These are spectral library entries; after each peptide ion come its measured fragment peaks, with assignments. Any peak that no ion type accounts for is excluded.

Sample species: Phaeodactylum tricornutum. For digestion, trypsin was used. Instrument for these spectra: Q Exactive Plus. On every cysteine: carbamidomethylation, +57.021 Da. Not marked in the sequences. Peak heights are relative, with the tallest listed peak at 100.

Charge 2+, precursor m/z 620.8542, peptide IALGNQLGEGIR
86.096	100	L/I immonium
87.055	6	N immonium
101.071	14	Q immonium
102.055	8	E immonium
143.117	8	internal LG-CO
157.132	26	a2
158.091	4	y1-NH3
171.111	4	internal LG
175.118	22	y1
185.127	35	b2
242.148	3	internal QL
243.107	4	internal NQ
285.153	3	internal LGN
345.221	9	y3
413.209	3	internal LGNQ
531.285	25	y5
644.368	19	y6
755.394	3	y7-NH3
772.428	9	y7
886.468	9	y8
926.456	4	y9-NH3
943.488	34	y9
1056.573	12	y10
1127.605	7	y11
Conf.: 0.99

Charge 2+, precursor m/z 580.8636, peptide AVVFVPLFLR
86.097	19	L/I immonium
120.081	18	F immonium
143.118	56	a2
158.092	2	y1-NH3
171.112	65	b2
171.147	3	internal VV-CO
175.118	15	y1
183.149	6	internal PL-CO
197.128	2	internal VP
199.144	3	internal VV
211.143	9	internal PL
219.149	26	internal VF-CO
233.164	2	internal LF-CO
247.143	35	internal VF
261.159	2	internal LF
270.180	37	b3
288.202	2	y2
323.207	12	y5++
346.211	7	internal VVF
358.211	9	internal PLF
372.741	1	y6++
389.253	7	a4
417.248	11	b4
418.245	6	y3-NH3
435.270	4	y3
471.295	3	internal PLFL
548.355	3	y4
628.380	10	y5-NH3
645.406	100	y5
727.450	1	y6-NH3
744.474	28	y6
891.541	50	y7
990.611	26	y8
Conf.: 0.99